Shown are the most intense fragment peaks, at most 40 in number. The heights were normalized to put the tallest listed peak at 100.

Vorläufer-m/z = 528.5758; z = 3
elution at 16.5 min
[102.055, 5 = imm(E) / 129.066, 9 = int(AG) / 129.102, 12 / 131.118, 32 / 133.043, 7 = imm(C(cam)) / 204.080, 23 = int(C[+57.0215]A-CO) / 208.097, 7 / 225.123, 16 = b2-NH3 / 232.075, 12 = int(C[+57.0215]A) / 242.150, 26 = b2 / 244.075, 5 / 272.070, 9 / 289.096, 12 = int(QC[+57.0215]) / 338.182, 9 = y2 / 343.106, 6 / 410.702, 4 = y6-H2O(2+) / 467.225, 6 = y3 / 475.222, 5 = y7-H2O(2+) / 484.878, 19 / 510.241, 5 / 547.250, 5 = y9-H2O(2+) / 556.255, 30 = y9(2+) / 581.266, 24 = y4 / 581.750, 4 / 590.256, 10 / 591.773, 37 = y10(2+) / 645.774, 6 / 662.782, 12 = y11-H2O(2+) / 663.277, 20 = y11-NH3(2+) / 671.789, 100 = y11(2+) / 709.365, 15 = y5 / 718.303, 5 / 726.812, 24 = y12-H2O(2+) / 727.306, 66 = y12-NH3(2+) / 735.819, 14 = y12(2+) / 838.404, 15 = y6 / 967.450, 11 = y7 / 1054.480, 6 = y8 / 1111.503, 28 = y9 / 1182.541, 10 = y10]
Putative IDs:
1. IQC[+57.0215]AGSEEKNERY | 99%
PTMs: carbamidomethylation on C3
Backbone bonds with an ion: 11 of 12
Source protein: Rho guanine nucleotide exchange factor 7 (ARHGEF7, Q14155)
Protein positions: 488-500
Precursor neutral mass: 1582.706 Da

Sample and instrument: Origin (species): Homo sapiens. Enzyme used for proteolysis: chymotrypsin. Fragmentation was carried out by HCD, with Q Exactive Plus as the instrument.